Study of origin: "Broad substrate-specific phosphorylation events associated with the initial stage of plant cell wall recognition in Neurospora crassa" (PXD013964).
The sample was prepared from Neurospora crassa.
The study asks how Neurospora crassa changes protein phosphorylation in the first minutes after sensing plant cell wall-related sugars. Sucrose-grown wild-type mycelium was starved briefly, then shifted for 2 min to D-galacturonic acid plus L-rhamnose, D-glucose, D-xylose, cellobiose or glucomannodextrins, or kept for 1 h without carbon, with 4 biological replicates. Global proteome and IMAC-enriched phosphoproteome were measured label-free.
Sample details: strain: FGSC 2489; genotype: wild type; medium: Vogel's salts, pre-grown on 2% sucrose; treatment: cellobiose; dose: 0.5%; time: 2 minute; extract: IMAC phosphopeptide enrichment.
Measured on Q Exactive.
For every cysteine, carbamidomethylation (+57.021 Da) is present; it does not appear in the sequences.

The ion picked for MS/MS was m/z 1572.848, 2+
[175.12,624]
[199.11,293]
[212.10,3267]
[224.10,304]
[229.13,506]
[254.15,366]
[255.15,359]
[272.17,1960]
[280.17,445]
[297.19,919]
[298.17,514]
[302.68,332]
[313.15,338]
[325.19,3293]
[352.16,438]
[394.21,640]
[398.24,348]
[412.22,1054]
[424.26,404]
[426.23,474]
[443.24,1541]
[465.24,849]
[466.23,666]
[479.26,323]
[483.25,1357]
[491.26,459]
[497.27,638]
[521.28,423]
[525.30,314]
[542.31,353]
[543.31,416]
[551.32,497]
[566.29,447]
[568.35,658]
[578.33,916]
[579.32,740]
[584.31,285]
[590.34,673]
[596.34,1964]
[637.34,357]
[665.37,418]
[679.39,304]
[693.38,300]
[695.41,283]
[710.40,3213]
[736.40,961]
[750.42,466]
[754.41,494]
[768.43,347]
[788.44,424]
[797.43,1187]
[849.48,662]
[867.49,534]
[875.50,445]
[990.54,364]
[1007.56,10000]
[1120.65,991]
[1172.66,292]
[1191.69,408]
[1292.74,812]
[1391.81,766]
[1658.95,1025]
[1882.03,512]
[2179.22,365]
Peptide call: no confident match
Observed mass: 3143.681 Da